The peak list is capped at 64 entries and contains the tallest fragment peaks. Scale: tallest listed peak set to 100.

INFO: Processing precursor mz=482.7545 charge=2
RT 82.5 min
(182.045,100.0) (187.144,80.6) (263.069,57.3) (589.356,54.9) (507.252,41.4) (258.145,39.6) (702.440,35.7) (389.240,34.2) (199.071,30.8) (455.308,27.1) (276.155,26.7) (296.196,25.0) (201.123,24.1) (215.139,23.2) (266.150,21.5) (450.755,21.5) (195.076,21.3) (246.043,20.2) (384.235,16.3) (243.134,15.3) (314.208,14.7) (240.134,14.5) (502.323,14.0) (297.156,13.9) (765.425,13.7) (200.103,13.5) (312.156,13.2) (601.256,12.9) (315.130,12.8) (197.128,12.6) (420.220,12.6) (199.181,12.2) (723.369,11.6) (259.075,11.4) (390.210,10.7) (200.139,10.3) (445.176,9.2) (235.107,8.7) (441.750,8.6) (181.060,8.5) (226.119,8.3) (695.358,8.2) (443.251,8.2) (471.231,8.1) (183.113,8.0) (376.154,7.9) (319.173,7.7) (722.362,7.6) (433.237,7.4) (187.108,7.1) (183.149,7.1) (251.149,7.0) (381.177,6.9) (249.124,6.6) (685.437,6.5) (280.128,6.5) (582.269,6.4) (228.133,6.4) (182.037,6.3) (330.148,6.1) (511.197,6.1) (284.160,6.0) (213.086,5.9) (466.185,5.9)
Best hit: DM(+15.99)ISIIEK (confidence 0.99)
Elemental formula: C41H73N9O15S | Calculated mass: 963.4947 Da | Share of listed intensity explained: 35% | Bond coverage: 5 of 7 | From protein: Bifunctional NAD(P)H-hydrate repair enzyme (nnrE, Q8KD16) | Protein positions: 324-331 | Precursor neutral mass: 963.494 Da
Fragment annotation: 263.069: b2, 589.356: y5, 258.145: y2-18, 702.440: y6, 389.240: y3, 199.071: b2-64, 276.155: y2, 296.196: int. ISI-18, 450.755: precursor-64^2, 314.208: int. ISI, 502.323: y4, 312.156: b3-64, 445.176: b4-18, 443.251: int. SIIE, 376.154: b3

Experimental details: Sampled organism(s): Chlorobaculum tepidum TLS. Recorded for this sample: material: whole cell lysate; time: 40 hours post incubation. The digest was prepared with trypsin. Ion dissociation was performed by HCD.